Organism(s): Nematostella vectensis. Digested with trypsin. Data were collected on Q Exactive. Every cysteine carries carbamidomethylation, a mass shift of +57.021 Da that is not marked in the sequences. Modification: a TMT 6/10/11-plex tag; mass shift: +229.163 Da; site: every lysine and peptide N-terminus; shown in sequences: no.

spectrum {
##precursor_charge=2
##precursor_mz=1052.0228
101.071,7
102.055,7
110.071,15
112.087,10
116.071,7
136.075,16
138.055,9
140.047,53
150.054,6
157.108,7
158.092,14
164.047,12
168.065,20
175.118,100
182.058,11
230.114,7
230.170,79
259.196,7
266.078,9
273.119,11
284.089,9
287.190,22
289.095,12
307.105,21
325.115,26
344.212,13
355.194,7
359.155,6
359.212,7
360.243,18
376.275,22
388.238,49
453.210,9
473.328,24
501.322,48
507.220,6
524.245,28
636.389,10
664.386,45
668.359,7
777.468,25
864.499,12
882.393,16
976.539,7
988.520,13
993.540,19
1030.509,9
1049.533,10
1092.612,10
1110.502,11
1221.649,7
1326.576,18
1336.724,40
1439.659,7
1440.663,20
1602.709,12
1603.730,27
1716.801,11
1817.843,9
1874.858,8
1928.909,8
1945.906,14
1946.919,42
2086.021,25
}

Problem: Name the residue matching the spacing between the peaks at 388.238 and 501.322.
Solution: They sit 113.084 apart, and that matches leucine or isoleucine (L/I) (residue mass 113.084).

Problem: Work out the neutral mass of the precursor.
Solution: In daltons, 2102.031, from (m/z − 1.00728) × 2.

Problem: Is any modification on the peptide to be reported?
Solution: None to report.

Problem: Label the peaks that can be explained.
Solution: 175.118 -> y1; 230.170 -> tag ion; 388.238 -> b2; 501.322 -> b3; 664.386 -> b4; 524.245 -> y4; 777.468 -> b5; 473.328 -> a3; 287.190 -> b1; 993.540 -> b7; 1326.576 -> y11; 360.243 -> a2; 136.075 -> immonium Y; 882.393 -> y7; 158.092 -> y1-NH3; 864.499 -> b6; 1602.709 -> y13; 1110.502 -> y9; 273.119 -> y2-NH3; 1092.612 -> b8; 112.087 -> immonium R-NH3; 636.389 -> a4; 453.210 -> y3; 1928.909 -> b15; 230.114 -> int TQ; 259.196 -> a1; 1221.649 -> b9; 101.071 -> immonium Q; 102.055 -> immonium E; 157.108 -> y1-H2O; 1439.659 -> y12; 359.155 -> int ETQ; 507.220 -> y4-NH3

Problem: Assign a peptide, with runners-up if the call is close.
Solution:
1. GTIYLSEVETQEAYDR (confidence 99%)

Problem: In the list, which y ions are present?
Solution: y1, y3, y4, y7, y9, y11, y12 and y13.